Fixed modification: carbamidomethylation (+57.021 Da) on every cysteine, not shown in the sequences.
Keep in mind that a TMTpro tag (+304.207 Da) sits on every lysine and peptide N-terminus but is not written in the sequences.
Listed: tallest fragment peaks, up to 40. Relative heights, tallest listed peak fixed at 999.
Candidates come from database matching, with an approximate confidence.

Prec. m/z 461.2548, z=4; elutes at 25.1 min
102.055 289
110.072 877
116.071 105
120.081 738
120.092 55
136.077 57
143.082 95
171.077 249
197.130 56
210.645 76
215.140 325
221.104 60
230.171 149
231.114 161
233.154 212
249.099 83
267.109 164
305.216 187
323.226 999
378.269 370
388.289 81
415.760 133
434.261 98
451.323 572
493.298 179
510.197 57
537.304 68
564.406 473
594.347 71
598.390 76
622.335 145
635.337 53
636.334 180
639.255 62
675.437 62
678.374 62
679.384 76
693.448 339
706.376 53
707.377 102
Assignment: STEFNEHELK [0.99]
Mods: only the fixed ones | Chemical formula: C69[13C]14H130N16[15N]4O26 | Share of listed intensity explained: 54% | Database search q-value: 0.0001 | Protein match: Visinin-like protein 1 (Vsnl1, P62761) | Position in protein: 19-28 | Species: Mus musculus | Residues whose order the peaks leave open: S1-T2, N5-E6
What each peak is: 102.06 immonium E, 110.07 immonium H, 120.08 immonium F, 249.10 internal EH-H2O, 267.11 internal EH, 305.22 cleaved tag, 415.76 y(4)(2+), 451.32 y(1), 493.30 b(2), 510.20 internal NEHE, 537.30 y(6)(2+), 564.41 y(2), 594.35 a(3), 622.34 b(3), 675.44 y(3)-H2O, 693.45 y(3)

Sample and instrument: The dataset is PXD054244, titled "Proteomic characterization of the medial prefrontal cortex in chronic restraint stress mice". Species sampled: Mus musculus. Recorded for this sample: material: medial prefrontal cortex. Proteolytic enzyme: trypsin. Instrument used: Orbitrap Fusion Lumos.